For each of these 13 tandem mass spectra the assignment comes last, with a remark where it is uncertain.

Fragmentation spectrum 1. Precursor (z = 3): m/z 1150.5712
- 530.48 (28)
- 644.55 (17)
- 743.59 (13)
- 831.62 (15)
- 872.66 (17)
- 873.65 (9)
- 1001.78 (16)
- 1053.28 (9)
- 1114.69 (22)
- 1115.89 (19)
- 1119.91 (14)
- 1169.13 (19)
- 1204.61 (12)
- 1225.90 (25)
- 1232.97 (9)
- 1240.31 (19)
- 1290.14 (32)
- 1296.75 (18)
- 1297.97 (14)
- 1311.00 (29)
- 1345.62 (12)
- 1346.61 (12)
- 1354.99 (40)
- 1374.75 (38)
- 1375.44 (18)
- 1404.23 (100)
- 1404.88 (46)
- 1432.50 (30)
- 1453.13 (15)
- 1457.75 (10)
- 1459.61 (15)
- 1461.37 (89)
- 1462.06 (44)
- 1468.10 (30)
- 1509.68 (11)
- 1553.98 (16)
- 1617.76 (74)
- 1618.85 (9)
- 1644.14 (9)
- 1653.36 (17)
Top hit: SKEEPLFPFNLDEFVTVDEVIEEVNPSQAK [90%]
Peak annotations: y5 530.48 | y6 644.55 | y7 743.59 | b7 831.62 | y8 872.66 | y8 isotope 873.65 | y9 1001.78 | y10 1114.69 | y10 isotope 1115.89 | y13 1457.75 | b26^2+ 1509.68 | y28^2+ 1617.76

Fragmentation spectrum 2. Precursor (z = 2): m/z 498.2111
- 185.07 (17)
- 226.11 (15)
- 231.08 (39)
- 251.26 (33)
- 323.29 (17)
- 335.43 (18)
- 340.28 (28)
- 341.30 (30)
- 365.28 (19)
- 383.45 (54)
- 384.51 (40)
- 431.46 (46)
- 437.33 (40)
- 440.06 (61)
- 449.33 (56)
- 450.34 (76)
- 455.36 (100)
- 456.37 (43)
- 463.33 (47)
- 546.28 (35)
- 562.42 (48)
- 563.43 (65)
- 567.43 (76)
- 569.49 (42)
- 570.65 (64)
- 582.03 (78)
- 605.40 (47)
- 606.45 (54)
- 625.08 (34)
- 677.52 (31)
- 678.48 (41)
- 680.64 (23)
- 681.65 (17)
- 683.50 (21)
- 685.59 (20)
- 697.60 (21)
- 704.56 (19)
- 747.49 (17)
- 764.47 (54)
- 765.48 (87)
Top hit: DDSDIN[Deamidated]TSK [95%]
Peak annotations: b2 231.08 | y3 335.43 | y7^2+ 383.45 | y4 450.34 | b5 546.28 | y5 563.43 | y6 678.48 | y7-H2O 747.49 | y7 765.48

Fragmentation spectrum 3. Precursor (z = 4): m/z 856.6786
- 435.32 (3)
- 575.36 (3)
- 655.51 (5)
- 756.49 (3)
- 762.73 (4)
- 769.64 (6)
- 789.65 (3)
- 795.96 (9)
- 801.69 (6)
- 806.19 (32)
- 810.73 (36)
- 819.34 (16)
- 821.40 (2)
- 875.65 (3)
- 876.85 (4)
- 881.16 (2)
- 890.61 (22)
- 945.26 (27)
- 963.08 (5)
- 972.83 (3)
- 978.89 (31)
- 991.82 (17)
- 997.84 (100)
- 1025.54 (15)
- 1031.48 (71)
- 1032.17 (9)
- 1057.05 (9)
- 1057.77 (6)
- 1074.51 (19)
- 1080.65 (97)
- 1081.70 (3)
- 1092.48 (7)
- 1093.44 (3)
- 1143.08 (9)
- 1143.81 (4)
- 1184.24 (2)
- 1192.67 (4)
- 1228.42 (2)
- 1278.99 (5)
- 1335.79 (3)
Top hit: GEFTGTYITAVTATSN[Deamidated]EIKESPLHGTQNTINK [15%] or GEFTGTYITAVTATSNEIKESPLHGTQ[Deamidated]NTINK [10%] or GEFTGTYITAVTATSNEIKESPLHGTQNTIN[Deamidated]K [10%] or GEFTGTYITAVTATSNEIKESPLHGTQN[Deamidated]TINK [10%]
Peak annotations under the best match: b4 435.32 | b6-H2O 575.36 | y12^2+ 655.51 | y8 875.65 | y25^3+ 890.61

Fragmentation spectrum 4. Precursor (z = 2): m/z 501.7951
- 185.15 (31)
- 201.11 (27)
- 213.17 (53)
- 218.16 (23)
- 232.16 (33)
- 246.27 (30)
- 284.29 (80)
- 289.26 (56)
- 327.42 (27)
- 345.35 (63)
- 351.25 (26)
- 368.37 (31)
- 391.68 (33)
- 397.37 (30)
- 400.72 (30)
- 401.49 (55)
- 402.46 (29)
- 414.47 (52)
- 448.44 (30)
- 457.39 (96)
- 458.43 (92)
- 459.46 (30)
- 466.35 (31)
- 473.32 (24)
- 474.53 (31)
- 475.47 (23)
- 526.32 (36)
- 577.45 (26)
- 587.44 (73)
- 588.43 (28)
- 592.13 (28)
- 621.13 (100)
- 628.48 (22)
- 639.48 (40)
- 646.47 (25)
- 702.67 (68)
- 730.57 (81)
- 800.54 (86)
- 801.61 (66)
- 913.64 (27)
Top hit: LVVSTQTALA [25%]
Peak annotations: a2 or y2-H2O 185.15 | b2 213.17 | a3 284.29 | b6 628.48 | b8 800.54 | b9 913.64

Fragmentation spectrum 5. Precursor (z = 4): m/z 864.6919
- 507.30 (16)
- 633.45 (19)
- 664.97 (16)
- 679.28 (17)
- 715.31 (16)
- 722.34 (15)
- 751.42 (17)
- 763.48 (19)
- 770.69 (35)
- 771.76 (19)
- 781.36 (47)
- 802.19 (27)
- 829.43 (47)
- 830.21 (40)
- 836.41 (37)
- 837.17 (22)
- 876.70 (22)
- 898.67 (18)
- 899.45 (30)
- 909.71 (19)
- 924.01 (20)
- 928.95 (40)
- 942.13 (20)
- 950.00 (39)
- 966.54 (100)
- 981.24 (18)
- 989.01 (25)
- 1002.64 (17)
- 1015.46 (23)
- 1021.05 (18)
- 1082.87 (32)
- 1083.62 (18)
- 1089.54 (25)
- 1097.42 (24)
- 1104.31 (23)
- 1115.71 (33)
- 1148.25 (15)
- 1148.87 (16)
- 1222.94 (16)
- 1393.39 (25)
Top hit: LPANYLAQEDYAAHFLLGLIDDLQHC[Carbamidomethyl]LVNK with an M+1 precursor [55%] or LPANYLAQEDYAAHFLLGLIDDLQ[Deamidated]HC[Carbamidomethyl]LVNK [20%] or LPANYLAQEDYAAHFLLGLIDDLQHC[Carbamidomethyl]LVN[Deamidated]K [10%]
Peak annotations under the best match: y5 633.45 | y17^3+ 679.28 | y6 770.69 | y6 isotope 771.76 | y7 898.67 | b16^2+ 909.71 | y24^3+ 928.95 | y16^2+ 950.00 | y19^2+ 1089.54 | b10 1115.71 | b22^2+ 1222.94

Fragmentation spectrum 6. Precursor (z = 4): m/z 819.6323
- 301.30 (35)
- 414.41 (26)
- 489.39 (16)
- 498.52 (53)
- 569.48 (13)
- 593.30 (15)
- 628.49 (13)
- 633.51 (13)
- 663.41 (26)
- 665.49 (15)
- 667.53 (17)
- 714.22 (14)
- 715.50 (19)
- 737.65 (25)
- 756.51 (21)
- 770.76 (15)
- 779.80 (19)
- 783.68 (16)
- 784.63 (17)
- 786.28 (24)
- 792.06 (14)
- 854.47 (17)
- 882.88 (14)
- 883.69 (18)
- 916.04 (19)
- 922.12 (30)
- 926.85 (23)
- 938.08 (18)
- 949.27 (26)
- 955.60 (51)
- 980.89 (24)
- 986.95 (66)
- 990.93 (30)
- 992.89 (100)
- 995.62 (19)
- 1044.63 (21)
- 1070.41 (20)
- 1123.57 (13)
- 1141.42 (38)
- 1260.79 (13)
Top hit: YHLVDKEHDSAEGSHTSGQSN[Deamidated]GRDHQALAK [95%]
Peak annotations: b2 301.30 | b3 414.41 | y9^2+ 498.52 | b9^2+ or b15^3+ 569.48 | b5 628.49 | y12^2+ 663.41 | y6 667.53 | b6 756.51 | y15^2+ 786.28 | y16^2+ 854.47 | y25^3+ 883.69 | y26^3+ 922.12 | y18^2+ 926.85 | y19^2+ 990.93 | y28^3+ 992.89 | y9 995.62 | y21^2+ 1070.41 | b21^2+ 1141.42 | y24^2+ 1260.79

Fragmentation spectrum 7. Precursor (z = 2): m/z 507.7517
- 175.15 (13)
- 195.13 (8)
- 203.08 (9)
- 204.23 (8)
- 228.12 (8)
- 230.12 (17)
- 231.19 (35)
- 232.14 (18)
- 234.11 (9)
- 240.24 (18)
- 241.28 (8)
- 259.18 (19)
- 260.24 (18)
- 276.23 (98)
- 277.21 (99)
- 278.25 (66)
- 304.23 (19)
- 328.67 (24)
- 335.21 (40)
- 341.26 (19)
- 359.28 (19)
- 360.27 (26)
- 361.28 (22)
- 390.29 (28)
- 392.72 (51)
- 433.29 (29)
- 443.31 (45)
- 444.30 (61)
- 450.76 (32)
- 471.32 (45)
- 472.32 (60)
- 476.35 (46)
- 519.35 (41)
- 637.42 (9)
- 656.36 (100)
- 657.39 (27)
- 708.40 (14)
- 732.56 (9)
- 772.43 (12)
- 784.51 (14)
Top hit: TEKHESQR [80%]
Peak annotations: y1 175.15 | b2 231.19 | y5^2+ 328.67 | b3-H2O 341.26 | b3 359.28 | y3 390.29 | y6^2+ 392.72 | y4 519.35 | y5 656.36 | y5 isotope 657.39 | y6 784.51

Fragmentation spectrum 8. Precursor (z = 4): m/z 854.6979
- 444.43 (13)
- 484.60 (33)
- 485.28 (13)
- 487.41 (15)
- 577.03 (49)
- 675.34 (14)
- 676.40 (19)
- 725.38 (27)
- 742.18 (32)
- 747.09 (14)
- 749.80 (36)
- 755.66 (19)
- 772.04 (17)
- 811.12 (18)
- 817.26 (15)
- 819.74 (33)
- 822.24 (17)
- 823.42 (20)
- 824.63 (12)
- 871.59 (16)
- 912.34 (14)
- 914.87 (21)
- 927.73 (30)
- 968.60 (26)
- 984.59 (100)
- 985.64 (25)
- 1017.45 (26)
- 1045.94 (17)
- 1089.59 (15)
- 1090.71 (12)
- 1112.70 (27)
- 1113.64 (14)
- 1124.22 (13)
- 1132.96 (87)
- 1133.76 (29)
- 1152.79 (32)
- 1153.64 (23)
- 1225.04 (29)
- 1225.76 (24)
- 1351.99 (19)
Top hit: TKVPEVTKPSLSQPTAASPIGSSPSPPVN[Deamidated]GGNNAK [60%] or TKVPEVTKPSLSQPTAASPIGSSPSPPVNGGNN[Deamidated]AK [15%] or TKVPEVTKPSLSQPTAASPIGSSPSPPVNGGN[Deamidated]NAK [15%]
Peak annotations under the best match: y12^2+ 577.03 | y7 675.34 | b14^2+ 747.09 | b7 755.66 | b25^3+ 817.26 | y9 871.59 | y20^2+ or b18^2+ 912.34 | b28^3+ 914.87 | y10 968.60 | b20^2+ 1017.45 | b21^2+ 1045.94 | b22^2+ 1089.59 | b23^2+ 1132.96 | y12 1152.79 | y12 isotope 1153.64 | b25^2+ 1225.04

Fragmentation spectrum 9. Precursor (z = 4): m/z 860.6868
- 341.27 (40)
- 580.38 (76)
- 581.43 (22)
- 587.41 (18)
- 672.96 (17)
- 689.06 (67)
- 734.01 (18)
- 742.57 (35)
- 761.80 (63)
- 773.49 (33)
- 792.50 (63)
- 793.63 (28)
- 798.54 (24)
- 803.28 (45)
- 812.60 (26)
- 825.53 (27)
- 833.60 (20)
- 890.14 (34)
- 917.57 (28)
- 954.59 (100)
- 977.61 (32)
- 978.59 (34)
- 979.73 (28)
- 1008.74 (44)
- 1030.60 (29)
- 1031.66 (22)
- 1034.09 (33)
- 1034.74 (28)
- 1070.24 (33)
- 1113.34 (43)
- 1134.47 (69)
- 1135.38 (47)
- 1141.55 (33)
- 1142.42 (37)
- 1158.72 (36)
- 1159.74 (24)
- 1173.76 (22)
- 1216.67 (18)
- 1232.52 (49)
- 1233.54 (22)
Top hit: GSIDREDGSLQGPIGNQ[Deamidated]HIYQPVGKPDPAAPPK [35%] or GSIDREDGSLQGPIGN[Deamidated]QHIYQPVGKPDPAAPPK [25%] or GSIDREDGSLQGPIGNQHIYQ[Deamidated]PVGKPDPAAPPK [15%] or GSIDREDGSLQ[Deamidated]GPIGNQHIYQPVGKPDPAAPPK [10%]
Peak annotations under the best match: y3 341.27 | y6 580.38 | y6 isotope 581.43 | y12^2+ 587.41 | y22^3+ 761.80 | b7 773.49 | y8 792.50 | y8 isotope 793.63 | y26^3+ 890.14 | b9 917.57 | b27^3+ 954.59 | y10 977.61 | b10 1030.60 | b10 isotope 1031.66 | b30^3+ 1034.09 | b20^2+ 1070.24 | y21^2+ 1113.34 | b21^2+ 1134.47 | y22^2+ or b11-NH3 1141.55 | b11 1158.72 | b11 isotope 1159.74 | y12 1173.76 | b23^2+ 1232.52

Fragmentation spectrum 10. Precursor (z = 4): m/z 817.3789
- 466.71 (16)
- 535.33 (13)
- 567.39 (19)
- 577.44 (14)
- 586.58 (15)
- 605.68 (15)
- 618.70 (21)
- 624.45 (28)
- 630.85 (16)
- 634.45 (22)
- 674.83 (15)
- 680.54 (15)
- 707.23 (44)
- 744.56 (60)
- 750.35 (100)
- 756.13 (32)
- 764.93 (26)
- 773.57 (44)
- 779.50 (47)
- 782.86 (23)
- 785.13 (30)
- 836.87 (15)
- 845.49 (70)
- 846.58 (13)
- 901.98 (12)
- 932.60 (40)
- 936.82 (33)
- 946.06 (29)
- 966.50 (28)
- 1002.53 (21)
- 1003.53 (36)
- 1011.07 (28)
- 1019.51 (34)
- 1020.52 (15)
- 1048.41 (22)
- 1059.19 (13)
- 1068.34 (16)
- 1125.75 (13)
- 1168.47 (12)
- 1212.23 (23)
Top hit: EQAQIHNTDGPKN[Deamidated]GNTNSLNLSSPNPM[Oxidation]ENK [35%] or EQAQIHN[Deamidated]TDGPKNGNTNSLNLSSPNPM[Oxidation]ENK [10%] or EQ[Deamidated]AQIHNTDGPKNGNTNSLNLSSPNPM[Oxidation]ENK [10%] or EQAQ[Deamidated]IHNTDGPKNGNTNSLNLSSPNPM[Oxidation]ENK [10%]
Peak annotations under the best match: y5 634.45 | y12^2+ 680.54 | b6 707.23 | b21^3+ 750.35 | b22^3+ 779.50 | y7 845.49 | y7 isotope 846.58 | b17-H2O^2+ 901.98 | y8 932.60 | b19^2+ 1011.07 | y9 1019.51 | y9 isotope 1020.52 | b20-H2O^2+ 1059.19 | b20^2+ 1068.34 | b22^2+ 1168.47

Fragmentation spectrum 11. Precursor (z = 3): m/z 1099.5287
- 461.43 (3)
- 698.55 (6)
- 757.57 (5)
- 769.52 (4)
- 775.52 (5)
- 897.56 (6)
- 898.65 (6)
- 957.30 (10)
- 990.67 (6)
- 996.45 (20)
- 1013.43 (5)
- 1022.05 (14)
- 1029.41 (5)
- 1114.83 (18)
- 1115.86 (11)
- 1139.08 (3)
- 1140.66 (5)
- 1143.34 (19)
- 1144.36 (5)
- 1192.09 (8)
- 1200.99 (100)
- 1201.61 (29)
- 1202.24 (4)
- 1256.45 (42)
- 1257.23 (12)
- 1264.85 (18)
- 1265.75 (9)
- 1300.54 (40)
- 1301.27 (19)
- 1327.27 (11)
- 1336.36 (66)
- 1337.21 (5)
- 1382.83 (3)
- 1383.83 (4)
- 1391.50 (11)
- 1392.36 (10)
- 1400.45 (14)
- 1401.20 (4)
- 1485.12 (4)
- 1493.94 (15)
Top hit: LVVWEAAQNGADEGTELASNTHN[Deamidated]IAQDLSNK [50%] or LVVWEAAQNGADEGTELASN[Deamidated]THNIAQDLSNK [20%] or LVVWEAAQNGADEGTELASNTHNIAQ[Deamidated]DLSNK [10%]
Peak annotations under the best match: y4 461.43 | b6 698.55 | b7 769.52 | y7 775.52 | b8 897.56 | y18^2+ 957.30 | y19^2+ 1022.05 | y21^2+ 1114.83 | y10 1140.66 | y22^2+ 1143.34 | y23^2+ 1200.99 | y24^2+ 1264.85 | y25^2+ 1300.54 | b13 1383.83 | y27-H2O^2+ or y27-NH3^2+ 1391.50 | y27^2+ 1400.45

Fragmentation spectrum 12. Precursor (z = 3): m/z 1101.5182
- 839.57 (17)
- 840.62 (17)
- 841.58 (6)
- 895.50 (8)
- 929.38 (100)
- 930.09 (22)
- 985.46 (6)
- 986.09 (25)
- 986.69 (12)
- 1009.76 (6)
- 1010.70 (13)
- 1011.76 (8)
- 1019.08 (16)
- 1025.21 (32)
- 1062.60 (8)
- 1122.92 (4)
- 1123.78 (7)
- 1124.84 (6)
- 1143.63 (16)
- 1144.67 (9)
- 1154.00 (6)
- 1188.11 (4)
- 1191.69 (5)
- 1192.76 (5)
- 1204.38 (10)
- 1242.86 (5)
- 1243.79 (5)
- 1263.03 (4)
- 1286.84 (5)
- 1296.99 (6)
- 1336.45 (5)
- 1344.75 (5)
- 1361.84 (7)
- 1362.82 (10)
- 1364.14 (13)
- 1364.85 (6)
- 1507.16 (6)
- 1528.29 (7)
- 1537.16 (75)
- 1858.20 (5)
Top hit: TQPTFGFTVN[Deamidated]WKFSESTTVFTGQC[Carbamidomethyl]FIDR [40%] or TQ[Deamidated]PTFGFTVNWKFSESTTVFTGQC[Carbamidomethyl]FIDR [30%]
Peak annotations under the best match: y7 895.50 | b16^2+ 930.09 | y26^3+ 1025.21 | y9 1143.63 | y9 isotope 1144.67 | b21^2+ 1204.38 | b23^2+ 1296.99 | y22^2+ 1336.45 | y23^2+ 1364.85 | b26^2+ 1507.16 | y26-H2O^2+ 1528.29 | y26^2+ 1537.16

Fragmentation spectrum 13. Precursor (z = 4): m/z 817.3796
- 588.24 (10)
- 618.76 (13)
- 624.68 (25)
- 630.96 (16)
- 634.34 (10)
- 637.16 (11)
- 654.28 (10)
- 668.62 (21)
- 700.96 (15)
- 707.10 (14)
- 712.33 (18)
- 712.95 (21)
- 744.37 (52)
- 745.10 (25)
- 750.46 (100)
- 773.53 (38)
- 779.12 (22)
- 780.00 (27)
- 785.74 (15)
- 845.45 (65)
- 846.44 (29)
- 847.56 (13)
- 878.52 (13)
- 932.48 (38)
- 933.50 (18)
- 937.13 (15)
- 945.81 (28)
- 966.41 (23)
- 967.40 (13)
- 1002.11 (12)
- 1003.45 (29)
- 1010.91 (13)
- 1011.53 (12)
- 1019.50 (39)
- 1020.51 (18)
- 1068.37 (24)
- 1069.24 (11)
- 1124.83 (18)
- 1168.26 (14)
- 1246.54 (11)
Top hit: EQAQIHNTDGPKN[Deamidated]GNTNSLNLSSPNPM[Oxidation]ENK [35%] or EQ[Deamidated]AQIHNTDGPKNGNTNSLNLSSPNPM[Oxidation]ENK [10%] or EQAQIHN[Deamidated]TDGPKNGNTNSLNLSSPNPM[Oxidation]ENK [10%] or EQAQ[Deamidated]IHNTDGPKNGNTNSLNLSSPNPM[Oxidation]ENK [10%]
Peak annotations under the best match: y5 634.34 | y21^3+ 744.37 | b21^3+ 750.46 | y7 845.45 | y7 isotope 846.44 | y8 932.48 | y8 isotope 933.50 | b19^2+ 1010.91 | y9 1019.50 | b20^2+ 1068.37 | b21^2+ 1124.83 | b22^2+ 1168.26 | y11 1246.54

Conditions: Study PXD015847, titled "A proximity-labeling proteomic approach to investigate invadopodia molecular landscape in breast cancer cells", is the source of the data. The sample analysed here came from Homo sapiens. Protein digestion was performed with trypsin. Instrument | LTQ Orbitrap Velos. Fragment m/z values are accurate only to about 0.5.